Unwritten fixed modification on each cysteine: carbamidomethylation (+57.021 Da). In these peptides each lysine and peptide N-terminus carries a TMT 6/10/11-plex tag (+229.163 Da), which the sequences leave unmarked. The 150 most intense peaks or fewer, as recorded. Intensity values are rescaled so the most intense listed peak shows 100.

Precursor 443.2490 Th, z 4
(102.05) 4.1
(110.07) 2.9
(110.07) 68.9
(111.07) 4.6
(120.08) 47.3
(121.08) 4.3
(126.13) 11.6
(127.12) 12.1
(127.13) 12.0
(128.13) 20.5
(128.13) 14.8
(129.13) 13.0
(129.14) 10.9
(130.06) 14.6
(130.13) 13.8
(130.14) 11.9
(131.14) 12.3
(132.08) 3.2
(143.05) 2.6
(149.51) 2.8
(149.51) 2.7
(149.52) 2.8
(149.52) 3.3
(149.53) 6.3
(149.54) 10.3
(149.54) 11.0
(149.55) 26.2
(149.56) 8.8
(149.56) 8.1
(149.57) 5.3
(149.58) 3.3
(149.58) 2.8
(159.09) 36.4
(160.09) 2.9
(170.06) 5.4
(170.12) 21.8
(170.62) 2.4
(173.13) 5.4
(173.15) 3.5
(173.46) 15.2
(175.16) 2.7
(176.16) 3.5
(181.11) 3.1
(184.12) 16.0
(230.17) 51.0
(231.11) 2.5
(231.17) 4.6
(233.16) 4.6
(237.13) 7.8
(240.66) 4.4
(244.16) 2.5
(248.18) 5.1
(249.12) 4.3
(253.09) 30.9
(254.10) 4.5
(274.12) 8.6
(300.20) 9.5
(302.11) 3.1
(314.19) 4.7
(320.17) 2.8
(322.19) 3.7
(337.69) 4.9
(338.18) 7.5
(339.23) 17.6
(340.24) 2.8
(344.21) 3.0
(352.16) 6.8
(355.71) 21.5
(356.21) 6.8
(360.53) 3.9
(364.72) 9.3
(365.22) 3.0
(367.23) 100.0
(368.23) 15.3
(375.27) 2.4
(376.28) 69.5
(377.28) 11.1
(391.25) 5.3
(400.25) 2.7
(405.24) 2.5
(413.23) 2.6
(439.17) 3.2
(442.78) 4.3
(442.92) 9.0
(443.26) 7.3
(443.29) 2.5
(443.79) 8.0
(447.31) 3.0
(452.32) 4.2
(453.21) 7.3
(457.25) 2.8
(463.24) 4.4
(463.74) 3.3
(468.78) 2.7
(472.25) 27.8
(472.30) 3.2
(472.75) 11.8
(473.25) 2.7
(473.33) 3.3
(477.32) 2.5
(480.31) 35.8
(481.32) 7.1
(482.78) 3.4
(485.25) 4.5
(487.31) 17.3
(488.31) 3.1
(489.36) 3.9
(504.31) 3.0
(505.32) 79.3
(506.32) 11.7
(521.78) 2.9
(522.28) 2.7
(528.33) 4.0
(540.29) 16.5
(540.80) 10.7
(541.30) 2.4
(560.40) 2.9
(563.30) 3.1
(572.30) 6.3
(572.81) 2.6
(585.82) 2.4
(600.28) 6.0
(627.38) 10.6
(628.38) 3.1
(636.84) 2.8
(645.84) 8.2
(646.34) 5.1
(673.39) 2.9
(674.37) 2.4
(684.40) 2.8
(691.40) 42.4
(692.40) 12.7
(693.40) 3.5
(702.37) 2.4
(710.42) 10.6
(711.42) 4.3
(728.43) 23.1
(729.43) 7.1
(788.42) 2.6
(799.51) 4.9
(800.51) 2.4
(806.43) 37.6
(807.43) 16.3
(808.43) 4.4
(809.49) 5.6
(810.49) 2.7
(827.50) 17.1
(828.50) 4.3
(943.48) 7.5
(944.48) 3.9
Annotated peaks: y1 (376.28); y2 (505.32); y3 (691.40); y4 (806.43); y5 (943.48); y5²⁺ (472.25); y6²⁺ (521.78); y7²⁺ (572.30); y8²⁺ (645.84); y9²⁺ (702.37); b1 (367.23); b1²⁺ (184.12); b2 (480.31); b2²⁺ (240.66); b3 (627.38); b3²⁺ (314.19); b4 (728.43); b4²⁺ (364.72); b5 (827.50); b6²⁺ (482.78); b6³⁺ (322.19); b7²⁺ (540.29); b7³⁺ (360.53); y2-H2O (487.31); y2-H2O²⁺ (244.16); y3-H2O (673.39); y3-NH3 (674.37); y3-NH3²⁺ (337.69); y4-H2O (788.42); y5-H2O²⁺ (463.24); y7-H2O²⁺ (563.30); y8-H2O²⁺ (636.84); b4-H2O (710.42); b4-H2O²⁺ (355.71); b5-H2O (809.49); b5-H2O²⁺ (405.24); a1 (339.23); a2 (452.32); a5 (799.51); internal-FT-H2O (231.11); internal-VH (237.13); internal-FT (249.12); internal-HD (253.09); internal-DW-CO (274.12); internal-DW (302.11); internal-TVH-H2O (320.17); internal-TVH (338.18); internal-VHD (352.16); internal-HDW (439.17); internal-TVHD (453.21); internal-FTVH (485.25); immonium E (102.05); immonium H (110.07); immonium F (120.08); immonium W (159.09); whole tag (230.17); reporter ion (126.13); reporter ion (127.12); reporter ion (127.13); reporter ion (128.13); reporter ion (128.13); reporter ion (129.13); reporter ion (129.14); reporter ion (130.13); reporter ion (130.14); reporter ion (131.14); immonium H+i (111.07); immonium F+i (121.08); immonium W+i (160.09); whole tag+i (231.17); internal-HD+i (254.10); a1+i (340.24); b4-H2O²⁺+i (356.21); b4²⁺+i (365.22); b1+i (368.23); y1+i (377.28); y5-H2O²⁺+i (463.74); y5²⁺+i (472.75); y5²⁺+2i (473.25); b2+i (481.32); y2-H2O+i (488.31); y2+i (506.32); y6²⁺+i (522.28); b7²⁺+i (540.80); b7²⁺+2i (541.30); y7²⁺+i (572.81); b3+i (628.38); y8²⁺+i (646.34); y3+i (692.40); y3+2i (693.40); b4-H2O+i (711.42); b4+i (729.43); a5+i (800.51); y4+i (807.43); y4+2i (808.43); b5-H2O+i (810.49); b5+i (828.50); y5+i (944.48)
Possible peptides:
1. HLFTVHDWEK 0.99
Mods: only the fixed ones | Formula: C78[13C]8H126N18[15N]2O20 | Calculated monoisotopic mass: 1768.9666 Da | Matched intensity: 81% | Backbone bonds with an ion: 9 of 9 | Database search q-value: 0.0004 | Order not fixed by the main ion series: none

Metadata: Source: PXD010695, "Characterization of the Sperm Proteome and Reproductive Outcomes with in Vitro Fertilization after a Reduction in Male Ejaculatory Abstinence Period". Sample: Homo sapiens. Recorded for this sample: material: sperm from semen; clinical group: normal. enzyme=trypsin. Mass spectrometer Orbitrap Fusion, fragmentation HCD.